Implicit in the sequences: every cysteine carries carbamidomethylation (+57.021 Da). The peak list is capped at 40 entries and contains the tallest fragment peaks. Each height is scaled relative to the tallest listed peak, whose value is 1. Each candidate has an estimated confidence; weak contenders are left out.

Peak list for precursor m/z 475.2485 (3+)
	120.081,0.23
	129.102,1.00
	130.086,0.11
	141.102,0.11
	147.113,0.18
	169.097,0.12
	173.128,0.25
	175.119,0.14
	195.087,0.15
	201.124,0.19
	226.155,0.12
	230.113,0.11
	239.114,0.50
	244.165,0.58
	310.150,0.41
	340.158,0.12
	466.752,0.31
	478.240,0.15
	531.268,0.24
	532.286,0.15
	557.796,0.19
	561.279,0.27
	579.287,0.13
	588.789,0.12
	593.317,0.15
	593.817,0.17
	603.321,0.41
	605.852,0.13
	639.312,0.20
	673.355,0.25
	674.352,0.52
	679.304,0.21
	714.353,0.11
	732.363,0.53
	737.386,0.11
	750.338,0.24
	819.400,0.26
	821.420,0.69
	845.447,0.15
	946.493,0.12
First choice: THAPATLEADRGGK, near certain, 99%
Mods: none | Error: +1.5 ppm | Cleavages seen: 8 of 13 | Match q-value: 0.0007 | Taxon: Homo sapiens | Measured neutral mass: 1422.724 Da | Termini: one end was not made by the enzyme | Order taken from the database: T1-H2, P4-A5, D10-G13
What each peak is: y(1) +K at 147.113; y(5) at 532.286; y(6) +A at 603.321; y(7) +E at 732.363; y(8) +L at 845.447; y(9) +T at 946.493; y(11)++ +PA at 557.796; y(12)++ +A at 593.317; b(2) +TH at 239.114; b(3) +A at 310.150; b(5) +PA at 478.240; b(6) +T at 579.287; b(8) +LE at 821.420; b(13)++ at 639.312; y(1)-H2O at 129.102; y(1)-NH3 at 130.086; y(7)-H2O at 714.353; b(6)-H2O at 561.279; int AP-CO at 141.102; int AP at 169.097; y(12)++ isotope at 593.817

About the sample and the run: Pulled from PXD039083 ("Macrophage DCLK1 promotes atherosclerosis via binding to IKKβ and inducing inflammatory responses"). Sample species: Homo sapiens. Sample details: strain: HEK293T; material: cell lysate immunoprecipitate; genotype: Flag-DCLK1 overexpression; extract: co-immunoprecipitation. The digestion used trypsin. Peptides were fragmented with HCD and the spectra were recorded on Q Exactive Plus.